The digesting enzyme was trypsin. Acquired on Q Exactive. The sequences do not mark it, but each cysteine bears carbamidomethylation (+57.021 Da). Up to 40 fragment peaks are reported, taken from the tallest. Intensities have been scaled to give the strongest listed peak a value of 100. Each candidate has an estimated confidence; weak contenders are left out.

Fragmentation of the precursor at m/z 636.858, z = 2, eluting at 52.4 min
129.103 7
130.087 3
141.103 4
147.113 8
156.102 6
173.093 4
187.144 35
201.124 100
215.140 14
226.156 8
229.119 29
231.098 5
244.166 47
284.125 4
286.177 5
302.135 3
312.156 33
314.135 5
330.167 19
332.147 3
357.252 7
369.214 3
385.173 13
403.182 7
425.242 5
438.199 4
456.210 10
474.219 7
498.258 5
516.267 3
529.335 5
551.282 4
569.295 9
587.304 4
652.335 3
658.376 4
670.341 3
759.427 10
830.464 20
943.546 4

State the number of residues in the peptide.
Number of residues: 12.

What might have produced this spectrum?
DITLATETALPK (0.99)

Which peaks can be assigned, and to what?
a2 201.124, y2 244.166, internal-IT-CO 187.144, b3-H2O 312.156, b2 229.119, y8 830.464, b3 330.167, internal-IT 215.140, y7 759.427, y1 147.113, y2-H2O 226.156, internal-ATET 403.182, y3 357.252, y1-H2O 129.103, internal-TET-H2O 314.135, b4-H2O 425.242, internal-TLA 286.177, internal-TE 231.098, y5 529.335, internal-ATE-H2O 284.125, internal-AT 173.093, y9 943.546, y6 658.376, y1-NH3 130.087, internal-TET 332.147, internal-ATE 302.135

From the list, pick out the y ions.
y1, y2, y3, y5, y6, y7, y8 and y9.

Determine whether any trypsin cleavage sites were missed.
Count: 0.

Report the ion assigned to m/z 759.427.
The peak at m/z 759.427 is the ion y7, which here means the last 7 residues (TETALPK), charge 1+.